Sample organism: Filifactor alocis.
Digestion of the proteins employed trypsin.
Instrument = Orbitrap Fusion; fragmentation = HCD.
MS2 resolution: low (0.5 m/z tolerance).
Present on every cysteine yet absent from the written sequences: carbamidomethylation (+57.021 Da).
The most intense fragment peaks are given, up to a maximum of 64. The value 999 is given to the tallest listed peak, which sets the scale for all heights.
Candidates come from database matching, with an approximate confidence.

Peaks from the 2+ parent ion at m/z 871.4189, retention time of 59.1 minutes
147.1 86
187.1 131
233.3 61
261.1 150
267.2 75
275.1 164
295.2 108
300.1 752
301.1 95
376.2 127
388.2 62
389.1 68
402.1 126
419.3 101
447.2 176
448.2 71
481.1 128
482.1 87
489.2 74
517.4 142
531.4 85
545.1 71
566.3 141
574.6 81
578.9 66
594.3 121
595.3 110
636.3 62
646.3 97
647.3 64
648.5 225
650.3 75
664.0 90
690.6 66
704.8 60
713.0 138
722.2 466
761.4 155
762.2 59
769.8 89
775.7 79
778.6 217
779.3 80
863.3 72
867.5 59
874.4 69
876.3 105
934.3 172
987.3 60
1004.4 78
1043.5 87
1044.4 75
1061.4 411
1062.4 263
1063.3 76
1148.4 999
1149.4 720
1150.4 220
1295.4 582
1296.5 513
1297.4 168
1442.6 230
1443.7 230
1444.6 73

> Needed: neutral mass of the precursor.
Subtract 1.00728 from the m/z and multiply the result by 2: 1740.823 Da.

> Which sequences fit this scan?
1. ADIFFSGQDDEEIKK (confident, 99%)

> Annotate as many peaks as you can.
y10 at 1148.4 | b3 at 300.1 | y10 iso1 at 1149.4 | y11 at 1295.4 | y11 iso1 at 1296.5 | y12 2+ at 722.2 | y9 at 1061.4 | y9 iso1 at 1062.4 | y12 iso1 at 1443.7 | y12 at 1442.6 | y11 2+ at 648.5 | y13 2+ at 778.6 | b4 at 447.2 | y2 at 275.1 | y6 at 761.4 | y4 at 517.4 | a5 at 566.3 | y12-H2O 2+ at 713.0 | b2 at 187.1 | b5 at 594.3 | y7 at 876.3 | a4 at 419.3 | y5 at 646.3 | y9-H2O at 1043.5 | y1 at 147.1 | y9 2+ at 531.4 | y10 2+ at 574.6 | y8 at 1004.4 | b4 iso1 at 448.2 | y3 at 388.2 | y8-NH3 at 987.3 | y6 iso1 at 762.2

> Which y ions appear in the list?
y1, y2, y3, y4, y5, y6, y7, y8, y9, y10, y11, y12 and y13.

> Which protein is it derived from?
Uncharacterized protein (HMPREF0389_01339, D6GTA1), residues 92 to 106.

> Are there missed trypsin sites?
Yes; the enzyme missed 1, after K14.

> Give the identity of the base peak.
For m/z 1148.4, the assignment is y10: the last 10 residues (SGQDDEEIKK), charge 1+.